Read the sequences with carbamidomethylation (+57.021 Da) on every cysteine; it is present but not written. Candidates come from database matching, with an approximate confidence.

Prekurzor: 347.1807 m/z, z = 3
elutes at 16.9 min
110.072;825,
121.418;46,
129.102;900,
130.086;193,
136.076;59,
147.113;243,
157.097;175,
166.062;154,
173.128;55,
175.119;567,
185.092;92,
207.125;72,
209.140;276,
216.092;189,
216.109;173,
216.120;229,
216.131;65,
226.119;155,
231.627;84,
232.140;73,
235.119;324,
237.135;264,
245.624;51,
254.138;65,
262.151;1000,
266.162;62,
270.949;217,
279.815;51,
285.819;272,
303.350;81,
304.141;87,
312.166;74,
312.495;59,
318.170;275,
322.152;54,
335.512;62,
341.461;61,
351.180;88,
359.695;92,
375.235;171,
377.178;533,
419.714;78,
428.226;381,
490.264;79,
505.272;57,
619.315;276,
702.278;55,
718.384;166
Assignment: SPHVNKDSR
P(correct): 99%
Theoretical neutral mass: 1038.5207 Da
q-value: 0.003
Measured neutral mass: 1038.520 Da
Order not shown by the fragments: none
Explained peaks: 110.072 [H immonium], 157.097 [a2], 175.119 [y1], 185.092 [b2], 207.125 [internal PH-CO], 209.140 [internal HV-CO], 235.119 [internal PH], 237.135 [internal HV], 262.151 [y2], 285.819 [y7 3+], 304.141 [b3-H2O], 318.170 [y8 3+], 322.152 [b3], 351.180 [y6-NH3 2+], 359.695 [y6 2+], 377.178 [y3], 419.714 [y7-NH3 2+], 428.226 [y7 2+], 505.272 [y4], 619.315 [y5], 718.384 [y6]

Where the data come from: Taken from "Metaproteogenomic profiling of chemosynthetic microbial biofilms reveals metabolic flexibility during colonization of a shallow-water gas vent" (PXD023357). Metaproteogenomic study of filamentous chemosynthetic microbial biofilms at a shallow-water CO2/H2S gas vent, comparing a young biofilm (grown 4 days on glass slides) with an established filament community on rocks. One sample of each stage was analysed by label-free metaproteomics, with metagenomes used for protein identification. The sample was digested using trypsin.